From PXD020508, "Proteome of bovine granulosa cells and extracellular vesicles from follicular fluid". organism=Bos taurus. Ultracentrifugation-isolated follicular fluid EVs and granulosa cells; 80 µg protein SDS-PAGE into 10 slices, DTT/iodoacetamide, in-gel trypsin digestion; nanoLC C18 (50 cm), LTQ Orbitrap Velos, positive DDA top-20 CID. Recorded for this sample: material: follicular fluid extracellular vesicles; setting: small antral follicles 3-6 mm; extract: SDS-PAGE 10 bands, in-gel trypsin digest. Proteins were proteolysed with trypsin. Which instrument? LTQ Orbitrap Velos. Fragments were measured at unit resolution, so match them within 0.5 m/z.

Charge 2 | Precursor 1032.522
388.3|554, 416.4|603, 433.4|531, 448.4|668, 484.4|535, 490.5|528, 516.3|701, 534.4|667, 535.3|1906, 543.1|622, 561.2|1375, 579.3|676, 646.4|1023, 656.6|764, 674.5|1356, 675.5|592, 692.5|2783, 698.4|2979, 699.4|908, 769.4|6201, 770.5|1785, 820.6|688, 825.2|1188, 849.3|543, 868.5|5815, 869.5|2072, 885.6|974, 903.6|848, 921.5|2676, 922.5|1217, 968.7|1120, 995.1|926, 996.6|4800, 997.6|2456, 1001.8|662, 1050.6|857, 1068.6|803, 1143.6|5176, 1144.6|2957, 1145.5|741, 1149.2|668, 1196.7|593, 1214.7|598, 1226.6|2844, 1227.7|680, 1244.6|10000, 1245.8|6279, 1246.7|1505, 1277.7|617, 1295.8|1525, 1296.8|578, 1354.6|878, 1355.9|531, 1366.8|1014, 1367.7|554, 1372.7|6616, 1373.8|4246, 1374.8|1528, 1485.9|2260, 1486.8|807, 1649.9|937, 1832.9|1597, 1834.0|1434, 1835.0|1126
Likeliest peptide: AGSAEYLKTFKVAYSTDGR
Confidence: 0.99
Modified residues: none; Chemical formula: C92H142N24O30; Monoisotopic mass: 2063.0324 Da; Share of listed intensity explained: 84%; Backbone bonds with an ion: 13 of 18; Protein match: Lactadherin (MFGE8, Q95114); Protein positions: 188-206; Taxon: Bos taurus; Precursor neutral mass: 2063.029 Da
Interpreted peaks:
388.3|554 [a5], 416.4|603 [n/a], 433.4|531 [n/a], 448.4|668 [y4], 484.4|535 [n/a], 490.5|528 [n/a], 516.3|701 [n/a], 534.4|667 [n/a], 535.3|1906 [y5], 543.1|622 [n/a], 561.2|1375 [b6-H2O], 579.3|676 [b6], 646.4|1023 [n/a], 656.6|764 [n/a], 674.5|1356 [b7-H2O], 675.5|592 [b7-H2O M+1], 692.5|2783 [b7], 698.4|2979 [y6], 699.4|908 [y6 M+1], 769.4|6201 [y7], 770.5|1785 [y7 M+1], 820.6|688 [b8], 825.2|1188 [y14(2+)], 849.3|543 [n/a], 868.5|5815 [y8], 869.5|2072 [y8 M+1], 885.6|974 [n/a], 903.6|848 [b9-H2O], 921.5|2676 [b9], 922.5|1217 [b9 M+1], 968.7|1120 [y17(2+)], 995.1|926 [n/a], 996.6|4800 [y9], 997.6|2456 [y9 M+1], 1001.8|662 [n/a], 1050.6|857 [b10-H2O], 1068.6|803 [b10], 1143.6|5176 [y10], 1144.6|2957 [y10 M+1], 1145.5|741 [n/a], 1149.2|668 [n/a], 1196.7|593 [b11], 1214.7|598 [n/a], 1226.6|2844 [y11-H2O], 1227.7|680 [n/a], 1244.6|10000 [y11], 1245.8|6279 [y11 M+1], 1246.7|1505 [n/a], 1277.7|617 [b12-H2O], 1295.8|1525 [b12], 1296.8|578 [b12 M+1], 1354.6|878 [n/a], 1355.9|531 [y12-NH3], 1366.8|1014 [b13], 1367.7|554 [b13 M+1], 1372.7|6616 [y12], 1373.8|4246 [y12 M+1], 1374.8|1528 [n/a], 1485.9|2260 [y13], 1486.8|807 [y13 M+1], 1649.9|937 [n/a], 1832.9|1597 [b17], 1834.0|1434 [b17 M+1], 1835.0|1126 [n/a]